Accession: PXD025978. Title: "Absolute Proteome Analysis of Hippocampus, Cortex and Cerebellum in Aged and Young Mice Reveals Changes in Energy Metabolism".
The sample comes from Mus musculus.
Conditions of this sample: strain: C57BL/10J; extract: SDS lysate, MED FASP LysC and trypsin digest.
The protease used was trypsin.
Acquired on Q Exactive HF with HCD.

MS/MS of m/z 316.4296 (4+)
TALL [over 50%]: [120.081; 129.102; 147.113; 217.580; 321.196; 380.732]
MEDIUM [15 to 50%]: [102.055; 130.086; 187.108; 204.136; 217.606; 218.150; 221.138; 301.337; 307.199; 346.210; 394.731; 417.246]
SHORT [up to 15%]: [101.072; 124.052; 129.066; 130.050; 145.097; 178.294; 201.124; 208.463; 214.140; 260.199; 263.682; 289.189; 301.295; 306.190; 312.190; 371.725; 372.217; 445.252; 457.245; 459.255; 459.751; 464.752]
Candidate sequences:
  RQRLSFEGAAK (prob. 0.99)
Mods: none; Monoisotopic mass: 1261.6891 Da; Precursor error: +0.1 ppm; Intensity explained: 55%; Source protein: Centromere protein V (Cenpv, Q9CXS4); Residues: 101-111; Protein's organism: Mus musculus; Precursor neutral mass: 1261.689 Da
Identified fragments: 147.113 [y1], 218.150 [y2], 289.189 [y3], 145.097 [y3^2], 346.210 [y4], 221.138 [b3^2], 321.196 [b5^2], 394.731 [b6^2], 459.255 [b7^2], 129.102 [y1-H2O], 130.086 [y1-NH3], 201.124 [y2-NH3], 457.245 [y5-H2O], 312.190 [b5-H2O^2], 129.066 [GA internal], 101.072 [imm. Q], 102.055 [imm. E], 120.081 [imm. F]